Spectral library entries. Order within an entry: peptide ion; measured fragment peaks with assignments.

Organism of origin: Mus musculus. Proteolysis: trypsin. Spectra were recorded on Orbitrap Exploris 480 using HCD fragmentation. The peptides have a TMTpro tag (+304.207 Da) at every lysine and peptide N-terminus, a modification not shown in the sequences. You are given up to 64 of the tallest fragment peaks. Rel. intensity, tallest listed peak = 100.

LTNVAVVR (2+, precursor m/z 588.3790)
120.082 3
142.098 2
157.110 3 y1-H2O
158.094 7 y1-NH3
166.087 3
171.150 3
175.120 51 y1
199.145 2
216.100 2
230.172 6
232.179 2
233.182 2
257.163 10 y2-NH3
262.153 2
274.189 7 y2
285.159 2 NVA internal
305.216 5 cleaved tag
308.195 3
315.169 3 TNV internal
352.738 2
356.232 3 y3-NH3
366.735 12
373.258 4 y3
386.206 6 TNVA internal
390.306 5 a1
402.254 5
418.301 14 b1
444.296 7 y4
485.275 3
519.349 5 b2
543.365 6 y5
577.342 2
633.393 37 b3
640.382 4 y6-NH3
657.409 4 y6
704.468 4 a4
732.463 17 b4
746.444 2
747.450 2
758.457 16 y7
803.500 31 b5
871.539 5
902.571 15 b6
943.577 4
946.587 10
974.599 3
976.607 3
977.606 4
996.600 3
997.585 5
1000.597 5
1001.594 6
1002.603 10
1003.606 11
1013.617 16
1014.615 48
1015.614 65
1018.625 61
1019.627 80
1020.632 100
1042.607 2
1043.610 4
1046.619 6
1047.624 8
Certainty: 0.99

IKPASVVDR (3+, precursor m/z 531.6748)
136.076 4
158.093 10 y1-NH3
175.120 99 y1
230.172 12
232.178 7
233.182 10
256.132 6 PAS internal
262.153 14
273.121 7 y2-NH3
305.216 20 cleaved tag
355.200 5 PASV internal
388.291 7
390.305 13 a1
418.301 55 b1
425.807 16 b2 2+
451.322 8
507.313 5
509.853 7 b4 2+
535.250 5
553.369 16 b5 2+
581.366 6
588.359 4 y8 2+
588.907 7
602.905 8 b6 2+
606.382 6
645.404 5
646.354 4 y6
652.404 11
680.924 5
689.471 6
690.468 9
707.930 8
709.952 7 b8 2+
715.944 16
716.441 63
716.940 100
721.331 7
731.439 5
731.940 6
735.440 9
743.409 43 y7
1016.578 4
1098.622 5
1128.665 4
1175.718 5 y8
1200.696 5
1201.703 6
1251.718 4
1253.707 9
1258.759 5
1259.745 7
1268.739 19
1270.734 45
1272.734 59
1276.753 21
1278.756 13
1280.762 10
1282.773 16
1284.772 12
1298.732 8
1299.728 10
1301.736 7
1302.733 8
1304.742 7
Certainty: 0.99

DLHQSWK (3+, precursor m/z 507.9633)
120.082 10
136.077 3
147.114 4
155.094 5
159.093 14 immonium W
166.062 3
171.078 4
175.120 9
179.171 3
198.089 3
223.157 5 LH-CO internal
230.172 14
232.179 3
233.182 5
251.152 12 LH internal
266.127 8 HQ internal
305.216 18 cleaved tag
310.692 7 y2-NH3 2+
321.211 3
321.701 16
322.243 3
335.698 18 b3 2+
344.211 24
348.259 3
379.211 5 LHQ internal
385.729 4
388.290 9
390.307 3
399.728 12 b4 2+
418.301 6
419.241 4
420.244 99 b1
420.734 3
430.873 3
443.244 6 b5 2+
448.901 4
451.323 62 y1
477.764 7
495.282 5 y5 2+
505.334 17 a2
532.326 3
533.329 100 b2
538.355 3
548.377 4
565.367 5
624.340 3
637.404 29 y2
642.394 21 a3
670.389 30 b3
674.369 4
675.403 10
681.911 4
684.383 5
695.373 6
712.436 3
724.436 49 y3
798.448 3 b4
834.483 4 y4-H2O
835.473 7 y4-NH3
837.447 3
838.446 11
843.466 5
844.465 9
852.495 9 y4
Certainty: 0.99